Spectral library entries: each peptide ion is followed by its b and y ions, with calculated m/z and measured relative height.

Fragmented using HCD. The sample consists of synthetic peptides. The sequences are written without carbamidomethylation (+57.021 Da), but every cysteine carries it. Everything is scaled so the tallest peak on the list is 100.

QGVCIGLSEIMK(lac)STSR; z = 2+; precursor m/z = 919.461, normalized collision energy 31
#1 [175.119]=63 [y1]
#2 [186.087]=40 [b2]
#3 [262.151]=7 [y2]
#4 [285.156]=68 [b3]
#5 [363.199]=22 [y3]
#6 [445.186]=2 [b4]
#7 [450.231]=37 [y4]
#8 [615.292]=6 [b6]
#9 [650.347]=22 [y5]
#10 [697.371]=13 [y12^2]
#11 [777.387]=2 [y13^2]
#12 [781.387]=34 [y6]
#13 [788.889]=9 [b14^2]
#14 [894.471]=20 [y7]
#15 [1023.514]=15 [y8]
#16 [1110.546]=79 [y9]
#17 [1223.630]=24 [y10]
#18 [1280.651]=100 [y11]
#19 [1393.736]=26 [y12]
#20 [1475.723]=1 [b13]

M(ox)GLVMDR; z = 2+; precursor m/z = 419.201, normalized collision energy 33
#1 [175.119]=75 [y1]
#2 [205.064]=25 [b2]
#3 [260.631]=1 [y4^2]
#4 [290.146]=15 [y2]
#5 [318.148]=22 [b3]
#6 [417.217]=1 [b4]
#7 [421.186]=59 [y3]
#8 [520.255]=100 [y4]
#9 [633.339]=23 [y5]
#10 [690.360]=33 [y6]

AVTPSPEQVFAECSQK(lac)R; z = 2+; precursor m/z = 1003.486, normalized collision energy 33
#1 [171.113]=100 [b2]
#2 [175.119]=88 [y1]
#3 [272.160]=26 [b3]
#4 [375.235]=30 [y2]
#5 [503.294]=15 [y3]
#6 [590.326]=20 [y4]
#7 [967.967]=21 [y16^2]

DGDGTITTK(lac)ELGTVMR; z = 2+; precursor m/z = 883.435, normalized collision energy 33
#1 [173.056]=4 [b2]
#2 [175.119]=12 [y1]
#3 [288.083]=7 [b3]
#4 [306.159]=6 [y2]
#5 [345.104]=4 [b4]
#6 [405.228]=5 [y3]
#7 [446.152]=11 [b5]
#8 [503.273]=1 [y8^2]
#9 [506.276]=5 [y4]
#10 [553.797]=1 [y9^2]
#11 [559.236]=3 [b6]
#12 [563.297]=25 [y5]
#13 [660.284]=2 [b7]
#14 [676.381]=19 [y6]
#15 [805.424]=26 [y7]
#16 [1005.540]=28 [y8]
#17 [1090.490]=1 [b10]
#18 [1106.587]=42 [y9]
#19 [1207.635]=100 [y10]
#20 [1260.595]=2 [b12]
#21 [1320.719]=30 [y11]
#22 [1421.767]=5 [y12]
#23 [1478.788]=2 [y13]

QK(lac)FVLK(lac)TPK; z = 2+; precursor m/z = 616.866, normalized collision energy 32
#1 [147.113]=35 [y1]
#2 [244.166]=100 [y2]
#3 [329.182]=43 [b2]
#4 [344.705]=4 [b5^2]
#5 [345.213]=54 [y3]
#6 [476.250]=11 [b3]
#7 [545.329]=25 [y4]
#8 [552.837]=3 [y8^2]
#9 [575.319]=11 [b4]
#10 [658.413]=72 [y5]
#11 [688.403]=51 [b5]
#12 [757.482]=34 [y6]
#13 [904.550]=65 [y7]
#14 [989.567]=1 [b7]
#15 [1104.666]=1 [y8]

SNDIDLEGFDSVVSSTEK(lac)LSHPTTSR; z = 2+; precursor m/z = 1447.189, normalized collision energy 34
#1 [175.119]=10 [y1]
#2 [202.082]=10 [b2]
#3 [262.151]=7 [y2]
#4 [317.109]=36 [b3]
#5 [363.199]=7 [y3]
#6 [430.193]=7 [b4]
#7 [545.220]=18 [b5]
#8 [561.299]=100 [y5]
#9 [658.304]=8 [b6]
#10 [698.358]=28 [y6]
#11 [785.390]=27 [y7]
#12 [787.347]=7 [b7]
#13 [898.474]=17 [y8]
#14 [1098.590]=13 [y9]
#15 [1227.633]=6 [y10]
#16 [1328.680]=9 [y11]
#17 [1415.713]=8 [y12]
#18 [1502.745]=25 [y13]
#19 [1601.813]=14 [y14]
#20 [1700.881]=5 [y15]
#21 [1787.913]=6 [y16]

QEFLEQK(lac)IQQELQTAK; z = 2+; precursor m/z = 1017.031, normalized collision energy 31
#1 [147.113]=41 [y1]
#2 [218.150]=28 [y2]
#3 [258.108]=100 [b2]
#4 [319.198]=79 [y3]
#5 [405.177]=87 [b3]
#6 [447.256]=58 [y4]
#7 [518.261]=35 [b4]
#8 [560.340]=36 [y5]
#9 [629.854]=1 [y10^2]
#10 [647.304]=16 [b5]
#11 [689.383]=12 [y6]
#12 [758.404]=1 [y12^2]
#13 [775.362]=4 [b6]
#14 [817.441]=8 [y7]
#15 [945.500]=31 [y8]
#16 [975.478]=2 [b7]
#17 [1058.584]=22 [y9]
#18 [1258.700]=3 [y10]
#19 [1628.885]=1 [y13]

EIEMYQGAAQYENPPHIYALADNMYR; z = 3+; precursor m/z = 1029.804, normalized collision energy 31
#1 [175.119]=48 [y1]
#2 [235.115]=3 [y3^2]
#3 [243.134]=49 [b2]
#4 [338.182]=1 [y2]
#5 [372.177]=82 [b3]
#6 [469.223]=1 [y3]
#7 [503.217]=36 [b4]
#8 [583.266]=39 [y4]
#9 [615.303]=1 [y10^2]
#10 [666.280]=8 [b5]
#11 [683.832]=10 [y11^2]
#12 [698.293]=5 [y5]
#13 [732.359]=4 [y12^2]
#14 [769.330]=21 [y6]
#15 [780.885]=100 [y13^2]
#16 [794.339]=4 [b6]
#17 [837.906]=21 [y14^2]
#18 [882.414]=17 [y7]
#19 [902.428]=3 [y15^2]
#20 [922.398]=3 [b8]
#21 [953.451]=15 [y8]
#22 [983.959]=51 [y16^2]
#23 [993.435]=2 [b9]
#24 [1047.989]=38 [y17^2]
#25 [1083.507]=48 [y18^2]
#26 [1119.026]=22 [y19^2]
#27 [1147.537]=100 [y20^2]
#28 [1195.560]=14 [b21^2]
#29 [1211.566]=16 [y21^2]
#30 [1229.598]=17 [y10]
#31 [1293.098]=27 [y22^2]
#32 [1358.618]=2 [y23^2]
#33 [1366.657]=2 [y11]
#34 [1423.139]=21 [y24^2]
#35 [1463.710]=21 [y12]
#36 [1560.763]=42 [y13]
#37 [1674.806]=4 [y14]
#38 [1803.848]=1 [y15]
#39 [1966.912]=11 [y16]

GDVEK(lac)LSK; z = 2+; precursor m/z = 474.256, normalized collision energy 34
#1 [147.113]=20 [y1]
#2 [173.056]=21 [b2]
#3 [234.145]=54 [y2]
#4 [272.124]=8 [b3]
#5 [338.697]=1 [y5^2]
#6 [347.229]=38 [y3]
#7 [388.232]=5 [y6^2]
#8 [401.167]=2 [b4]
#9 [547.345]=65 [y4]
#10 [601.283]=2 [b5]
#11 [676.388]=100 [y5]
#12 [714.367]=1 [b6]
#13 [775.456]=36 [y6]
#14 [890.483]=1 [y7]